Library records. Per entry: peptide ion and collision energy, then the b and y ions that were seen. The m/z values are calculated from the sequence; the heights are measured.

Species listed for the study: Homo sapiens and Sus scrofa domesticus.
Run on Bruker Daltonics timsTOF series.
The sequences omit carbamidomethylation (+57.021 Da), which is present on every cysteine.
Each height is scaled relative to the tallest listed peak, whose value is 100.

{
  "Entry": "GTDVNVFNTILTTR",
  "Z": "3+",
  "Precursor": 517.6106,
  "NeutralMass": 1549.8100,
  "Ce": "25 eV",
  "mass_to_charge": [965.541,847.394,818.473,704.430,603.382,586.283,490.298,487.215,377.214,302.195,245.653],
  "int": [45,37,39,64,58,54,71,54,99,58,100],
  "label": ["y8","b8","y7","y6","y5","b6","y4","b5","y3","y5²⁺","y4²⁺"]
}

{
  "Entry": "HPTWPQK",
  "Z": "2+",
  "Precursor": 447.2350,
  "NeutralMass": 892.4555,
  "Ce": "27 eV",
  "mass_to_charge": [756.404,558.303,522.246,372.224,275.171,235.119],
  "int": [98,72,64,64,81,100],
  "label": ["y6","y4","b4","y3","y2","b2"]
}

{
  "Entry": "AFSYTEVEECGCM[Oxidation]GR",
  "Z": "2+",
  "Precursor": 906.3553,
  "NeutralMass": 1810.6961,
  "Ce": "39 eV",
  "mass_to_charge": [1433.535,1343.502,1242.455,1113.412,1056.452,1014.344,927.409,885.301,798.367,756.259,699.298,596.228,570.256,539.206,379.176,306.145],
  "int": [10,64,67,34,33,61,62,69,55,100,44,86,88,94,89,43],
  "label": ["b12","y11","y10","y9","b9","y8","b8","y7","b7","y6","b6","y5","b5","y4","y3","b3"]
}

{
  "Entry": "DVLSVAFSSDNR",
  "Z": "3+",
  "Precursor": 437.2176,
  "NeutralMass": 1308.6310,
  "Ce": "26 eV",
  "mass_to_charge": [982.459,895.427,796.358,725.321,578.253,548.275,491.221,415.219,404.189,289.630,289.162,215.103],
  "int": [19,17,23,26,100,12,18,48,13,41,28,29],
  "label": ["y9","y8","y7","y6","y5","y10²⁺","y4","b4","y3","y5²⁺","y2","b2"]
}

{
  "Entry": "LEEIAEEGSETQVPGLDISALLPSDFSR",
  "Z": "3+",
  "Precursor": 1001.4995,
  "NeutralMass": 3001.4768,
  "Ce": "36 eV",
  "mass_to_charge": [1415.654,1320.679,1259.619,1205.652,1188.527,1092.568,1005.536,934.499,871.404,843.957,821.415,794.422,708.331,685.340,611.278,603.330,556.298,409.219],
  "int": [23,36,44,49,17,37,17,30,86,45,53,97,71,46,16,100,19,51],
  "label": ["b13","y12","y24²⁺","y11","b11","y10","y9","y8","b8","y16²⁺","y7","y15²⁺","y6","b6","y5","y11²⁺","b5","y3"]
}